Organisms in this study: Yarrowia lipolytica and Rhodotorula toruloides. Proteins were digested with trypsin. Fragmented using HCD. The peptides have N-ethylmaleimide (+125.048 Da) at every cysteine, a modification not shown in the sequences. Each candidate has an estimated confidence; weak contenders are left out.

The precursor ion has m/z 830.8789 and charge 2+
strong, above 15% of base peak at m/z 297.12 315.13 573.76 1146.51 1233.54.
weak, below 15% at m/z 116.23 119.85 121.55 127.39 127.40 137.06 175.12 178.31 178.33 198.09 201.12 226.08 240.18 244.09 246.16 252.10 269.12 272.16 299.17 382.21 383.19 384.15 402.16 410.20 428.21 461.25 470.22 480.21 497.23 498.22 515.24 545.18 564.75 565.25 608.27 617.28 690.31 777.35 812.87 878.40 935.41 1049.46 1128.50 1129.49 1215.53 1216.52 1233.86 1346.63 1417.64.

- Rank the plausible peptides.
  ENALSPNGTSGGDAGSAR, probability 0.99

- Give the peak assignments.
    1146.51 y13
  1233.54 y14
  315.13 b3
  573.76 y13 2+
  297.12 b3-H2O
  935.41 y11
  461.25 y5
  777.35 y9
  497.23 b5-H2O
  1346.63 y15
  617.28 y14 2+
  244.09 b2
  690.31 y8
  1049.46 y12
  226.08 b2-H2O
  1129.49 y13-NH3
  269.12 internal PNG
  1128.50 y13-H2O
  515.24 b5
  410.20 b4-H2O
  878.40 y10
  428.21 b4
  564.75 y13-H2O 2+
  299.17 internal NAL
  498.22 b5-NH3
  565.25 y13-NH3 2+
  201.12 internal LS
  608.27 y14-H2O 2+
  1215.53 y14-H2O
  1216.52 y14-NH3
  175.12 y1
  272.16 internal ALS
  246.16 y2